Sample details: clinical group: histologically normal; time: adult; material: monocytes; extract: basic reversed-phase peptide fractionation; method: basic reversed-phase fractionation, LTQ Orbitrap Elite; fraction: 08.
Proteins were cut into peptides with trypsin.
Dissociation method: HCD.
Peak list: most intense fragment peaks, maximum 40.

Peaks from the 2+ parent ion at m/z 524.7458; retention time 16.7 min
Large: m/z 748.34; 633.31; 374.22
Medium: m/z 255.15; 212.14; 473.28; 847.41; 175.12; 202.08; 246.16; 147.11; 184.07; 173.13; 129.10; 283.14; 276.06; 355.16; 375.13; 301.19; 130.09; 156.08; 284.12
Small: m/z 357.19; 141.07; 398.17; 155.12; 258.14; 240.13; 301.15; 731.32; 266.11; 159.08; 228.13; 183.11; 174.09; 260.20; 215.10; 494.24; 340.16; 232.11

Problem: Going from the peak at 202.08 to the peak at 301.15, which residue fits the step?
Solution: The gap amounts to 99.07; the matching residue is valine (V) at residue mass 99.07.

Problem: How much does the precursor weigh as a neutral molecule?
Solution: A neutral mass of 1047.477 Da follows from (m/z − 1.00728) × 2.

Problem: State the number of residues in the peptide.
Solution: 9 residues long.

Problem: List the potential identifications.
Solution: (+43.01)-GTVDC(+57.02)VQAR, probability 99%

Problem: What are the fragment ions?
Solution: 174.09 = a2, 175.12 = y1, 184.07 = b2-H2O, 202.08 = b2, 215.10 = internal-VD, 228.13 = internal-VQ, 246.16 = y2, 276.06 = internal-DC(+57.02), 283.14 = b3-H2O, 301.15 = b3, 357.19 = y3-NH3, 374.22 = y3, 375.13 = internal-VDC(+57.02), 398.17 = b4-H2O, 473.28 = y4, 633.31 = y5, 731.32 = y6-NH3, 748.34 = y6, 847.41 = y7

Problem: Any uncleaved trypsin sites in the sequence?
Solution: No site was missed.

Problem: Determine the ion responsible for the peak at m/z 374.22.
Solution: Ion y3 is the peak at m/z 374.22: the last 3 residues (QAR), charge 1+.

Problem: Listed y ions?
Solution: y1, y2, y3, y4, y5, y6 and y7.

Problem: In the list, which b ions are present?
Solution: b2 and b3.